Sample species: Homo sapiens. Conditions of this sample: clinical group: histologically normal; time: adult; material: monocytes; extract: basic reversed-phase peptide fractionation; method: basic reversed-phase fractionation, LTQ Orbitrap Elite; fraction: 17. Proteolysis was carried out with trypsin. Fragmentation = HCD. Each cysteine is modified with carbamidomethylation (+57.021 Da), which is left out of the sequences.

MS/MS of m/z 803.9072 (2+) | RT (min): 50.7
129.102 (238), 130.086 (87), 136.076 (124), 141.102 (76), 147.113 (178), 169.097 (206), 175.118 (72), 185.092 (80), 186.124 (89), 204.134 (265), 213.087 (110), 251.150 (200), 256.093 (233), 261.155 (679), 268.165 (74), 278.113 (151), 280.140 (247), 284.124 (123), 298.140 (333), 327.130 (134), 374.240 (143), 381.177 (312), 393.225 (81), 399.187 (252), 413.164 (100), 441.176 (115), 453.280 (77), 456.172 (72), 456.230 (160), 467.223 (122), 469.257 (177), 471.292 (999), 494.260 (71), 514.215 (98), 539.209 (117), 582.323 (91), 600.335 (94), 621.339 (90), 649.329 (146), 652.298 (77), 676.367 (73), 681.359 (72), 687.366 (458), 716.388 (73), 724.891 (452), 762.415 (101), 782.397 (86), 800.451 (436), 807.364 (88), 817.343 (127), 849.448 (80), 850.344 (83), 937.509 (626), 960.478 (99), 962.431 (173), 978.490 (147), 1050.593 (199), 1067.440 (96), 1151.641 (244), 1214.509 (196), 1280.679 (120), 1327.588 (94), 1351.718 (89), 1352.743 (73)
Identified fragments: 147.113 = y(1) +K, 204.134 = y(2) +G, 261.155 = y(3) +G, 374.240 = y(4) +L, 471.292 = y(5) +P, 600.335 = y(6) +E, 687.366 = y(7) +S, 800.451 = y(8) +L, 937.509 = y(9) +H, 469.257 = y(9)²⁺, 1050.593 = y(10) +L, 1151.641 = y(11) +T, 1280.679 = y(12) +E, 1351.718 = y(13) +A, 676.367 = y(13)²⁺, 724.891 = y(14)²⁺ +P, 256.093 = b(2) +[Carbamyl]-DP, 327.130 = b(3) +A, 456.172 = b(4) +E, 807.364 = b(7) +TLH, 129.102 = y(1)-H2O, 130.086 = y(1)-NH3, 186.124 = y(2)-H2O, 582.323 = y(6)-H2O, 539.209 = b(5)-H2O, 652.298 = b(6)-H2O, 141.102 = int. PA-CO, 169.097 = int. PA, 251.150 = int. LH, 268.165 = int. PLG, 298.140 = int. PAE, 399.187 = int. PAET, 467.223 = int. HLSE, 649.329 = int. PAETLH
Proposed peptides:
  [Carbamyl]-DPAETLHLSEPLGGK - 0.99
Mods: carbamylation on the N-terminus | Calculated mass: 1605.7999 Da | Precursor error: -0.0 ppm | Explained intensity: 69% | Organism: Homo sapiens